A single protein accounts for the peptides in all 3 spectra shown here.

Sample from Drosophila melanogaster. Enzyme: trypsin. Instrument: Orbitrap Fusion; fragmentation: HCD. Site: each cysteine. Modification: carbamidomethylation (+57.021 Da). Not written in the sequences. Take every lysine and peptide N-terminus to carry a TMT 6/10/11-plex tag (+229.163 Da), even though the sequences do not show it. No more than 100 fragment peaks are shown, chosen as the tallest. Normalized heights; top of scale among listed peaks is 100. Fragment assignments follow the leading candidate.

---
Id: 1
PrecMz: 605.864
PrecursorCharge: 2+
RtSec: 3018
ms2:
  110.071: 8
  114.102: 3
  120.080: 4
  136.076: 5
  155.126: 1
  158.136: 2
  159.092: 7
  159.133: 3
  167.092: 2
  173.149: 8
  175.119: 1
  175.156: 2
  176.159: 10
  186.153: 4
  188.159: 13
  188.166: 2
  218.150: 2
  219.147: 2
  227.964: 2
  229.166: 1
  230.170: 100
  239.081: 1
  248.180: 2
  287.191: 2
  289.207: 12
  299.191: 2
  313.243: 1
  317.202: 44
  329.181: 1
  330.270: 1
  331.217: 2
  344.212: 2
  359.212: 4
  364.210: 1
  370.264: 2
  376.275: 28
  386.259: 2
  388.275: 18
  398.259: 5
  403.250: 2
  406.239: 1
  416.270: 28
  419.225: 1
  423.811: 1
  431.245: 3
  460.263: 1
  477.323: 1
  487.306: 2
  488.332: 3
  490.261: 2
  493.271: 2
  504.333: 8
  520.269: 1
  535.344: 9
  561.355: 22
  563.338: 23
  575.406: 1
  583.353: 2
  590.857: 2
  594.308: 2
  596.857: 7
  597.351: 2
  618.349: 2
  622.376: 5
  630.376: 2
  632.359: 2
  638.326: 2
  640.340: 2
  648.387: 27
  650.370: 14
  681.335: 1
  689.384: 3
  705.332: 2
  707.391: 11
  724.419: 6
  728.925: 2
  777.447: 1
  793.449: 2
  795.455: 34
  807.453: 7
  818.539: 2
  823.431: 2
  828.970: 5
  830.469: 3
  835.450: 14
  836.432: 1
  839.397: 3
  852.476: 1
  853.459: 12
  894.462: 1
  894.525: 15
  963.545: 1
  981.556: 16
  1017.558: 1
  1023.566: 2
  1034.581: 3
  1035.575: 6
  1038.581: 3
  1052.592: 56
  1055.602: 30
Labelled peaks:
- 376.28: y(1) +K
- 504.33: y(2) +Q
- 561.36: y(3) +G
- 648.39: y(4) +S
- 795.46: y(5) +F
- 894.53: y(6) +V
- 317.20: b(1) +S
- 416.27: b(2) +V
- 563.34: b(3) +F
- 650.37: b(4) +S
- 707.39: b(5) +G
- 835.45: b(6) +Q
- 487.31: y(2)-NH3
- 630.38: y(4)-H2O
- 777.45: y(5)-H2O
- 398.26: b(2)-H2O
- 632.36: b(4)-H2O
- 689.38: b(5)-H2O
- 289.21: a(1)
- 388.28: a(2)
- 535.34: a(3)
- 622.38: a(4)
- 807.45: a(6)
- 596.86: precursor-H2O(2+)
- 597.35: precursor-NH3(2+)
- 120.08: F immonium
- 230.17: cleaved tag
Ranking:
1. SVFSGQK 0.99

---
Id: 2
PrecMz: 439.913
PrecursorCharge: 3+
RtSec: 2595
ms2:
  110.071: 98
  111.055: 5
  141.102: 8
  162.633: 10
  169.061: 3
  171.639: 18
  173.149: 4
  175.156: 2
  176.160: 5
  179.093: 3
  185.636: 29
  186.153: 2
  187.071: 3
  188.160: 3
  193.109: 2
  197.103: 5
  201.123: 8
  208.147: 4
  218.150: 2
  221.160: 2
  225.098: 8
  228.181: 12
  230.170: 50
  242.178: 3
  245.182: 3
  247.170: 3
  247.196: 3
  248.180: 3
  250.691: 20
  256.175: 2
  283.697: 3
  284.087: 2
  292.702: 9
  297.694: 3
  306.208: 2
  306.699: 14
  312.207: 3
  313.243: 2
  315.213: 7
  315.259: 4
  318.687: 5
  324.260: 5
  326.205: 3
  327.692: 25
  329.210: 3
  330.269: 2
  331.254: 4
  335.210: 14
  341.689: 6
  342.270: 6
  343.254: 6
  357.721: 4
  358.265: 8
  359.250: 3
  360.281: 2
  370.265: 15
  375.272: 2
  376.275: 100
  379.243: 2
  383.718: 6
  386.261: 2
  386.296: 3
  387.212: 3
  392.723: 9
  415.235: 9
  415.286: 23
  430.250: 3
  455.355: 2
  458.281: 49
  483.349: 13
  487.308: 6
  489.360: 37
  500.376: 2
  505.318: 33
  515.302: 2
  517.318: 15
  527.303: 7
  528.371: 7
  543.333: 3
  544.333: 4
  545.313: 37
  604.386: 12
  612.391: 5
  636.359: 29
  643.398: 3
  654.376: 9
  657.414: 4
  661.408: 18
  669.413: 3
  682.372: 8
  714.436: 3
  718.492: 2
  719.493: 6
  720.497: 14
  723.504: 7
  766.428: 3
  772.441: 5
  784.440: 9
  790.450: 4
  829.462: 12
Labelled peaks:
- 376.28: y(1) +K
- 505.32: y(2) +E
- 636.36: y(3) +M
- 318.69: y(3)(2+)
- 387.21: y(4)(2+) +H
- 343.25: b(1) +L
- 458.28: b(2) +D
- 545.31: b(3) +S
- 682.37: b(4) +H
- 341.69: b(4)(2+)
- 358.27: y(1)-H2O
- 359.25: y(1)-NH3
- 487.31: y(2)-H2O
- 527.30: b(3)-H2O
- 315.26: a(1)
- 517.32: a(3)
- 654.38: a(4)
- 197.10: int. SH-CO
- 225.10: int. SH
- 110.07: H immonium
- 230.17: cleaved tag
Ranking:
1. LDSHMEK 0.99

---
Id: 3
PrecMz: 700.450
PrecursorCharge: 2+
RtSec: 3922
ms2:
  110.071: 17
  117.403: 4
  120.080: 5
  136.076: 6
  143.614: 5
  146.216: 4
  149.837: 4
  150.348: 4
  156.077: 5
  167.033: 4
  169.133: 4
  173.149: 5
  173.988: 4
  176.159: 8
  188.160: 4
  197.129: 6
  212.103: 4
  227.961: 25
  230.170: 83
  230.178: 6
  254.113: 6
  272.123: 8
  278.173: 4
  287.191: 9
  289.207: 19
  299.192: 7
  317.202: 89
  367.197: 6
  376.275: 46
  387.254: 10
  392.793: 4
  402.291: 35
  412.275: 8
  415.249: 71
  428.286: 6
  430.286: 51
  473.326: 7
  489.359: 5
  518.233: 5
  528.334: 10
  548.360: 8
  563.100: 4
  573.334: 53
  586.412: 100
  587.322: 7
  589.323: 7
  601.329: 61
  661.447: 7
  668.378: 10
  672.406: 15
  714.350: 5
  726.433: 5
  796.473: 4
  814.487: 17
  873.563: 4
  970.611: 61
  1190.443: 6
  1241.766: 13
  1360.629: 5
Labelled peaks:
- 376.28: y(1) +K
- 489.36: y(2) +I
- 586.41: y(3) +P
- 873.56: y(6) +SSL
- 970.61: y(7) +P
- 317.20: b(1) +S
- 430.29: b(2) +I
- 814.49: b(6)
- 412.28: b(2)-H2O
- 796.47: b(6)-H2O
- 289.21: a(1)
- 402.29: a(2)
- 254.11: int. PSS-H2O
- 272.12: int. PSS
- 230.17: cleaved tag
Ranking:
1. SIPSSLPIK 0.99

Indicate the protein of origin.
Zinc finger protein indra (indra, Q8IRH5).

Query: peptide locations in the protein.
SVFSGQK (30-36), SIPSSLPIK (54-62), LDSHMEK (668-674).

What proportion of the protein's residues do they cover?
covered=23; length=733 residues; coverage=3%